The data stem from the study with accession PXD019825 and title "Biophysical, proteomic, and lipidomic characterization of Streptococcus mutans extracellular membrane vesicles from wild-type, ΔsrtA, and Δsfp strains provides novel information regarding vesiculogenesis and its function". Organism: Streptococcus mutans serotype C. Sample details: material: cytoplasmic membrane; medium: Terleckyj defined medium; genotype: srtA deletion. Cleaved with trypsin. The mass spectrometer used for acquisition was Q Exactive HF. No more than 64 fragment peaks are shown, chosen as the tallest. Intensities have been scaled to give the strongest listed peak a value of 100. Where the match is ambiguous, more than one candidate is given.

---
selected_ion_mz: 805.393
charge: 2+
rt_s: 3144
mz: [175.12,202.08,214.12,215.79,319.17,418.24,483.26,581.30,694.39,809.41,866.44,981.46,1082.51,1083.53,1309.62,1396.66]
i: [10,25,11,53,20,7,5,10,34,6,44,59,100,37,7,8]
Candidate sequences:
1. VNSNLTDGDLYVGSR, 99%
Monoisotopic mass: 1608.7744 Da
Bond coverage: 11 of 14
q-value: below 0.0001
Protein: TcaA 4th domain-containing protein (IGS65_005415, A0AAX1JZY9)
Organism: Streptococcus mutans
Measured neutral mass: 1608.771 Da
Peak identities: 175.12 [y1] | 202.08 [internal NS] | 214.12 [b2] | 319.17 [y3] | 418.24 [y4] | 581.30 [y5] | 694.39 [y6] | 809.41 [y7] | 866.44 [y8] | 981.46 [y9] | 1082.51 [y10] | 1309.62 [y12] | 1396.66 [y13]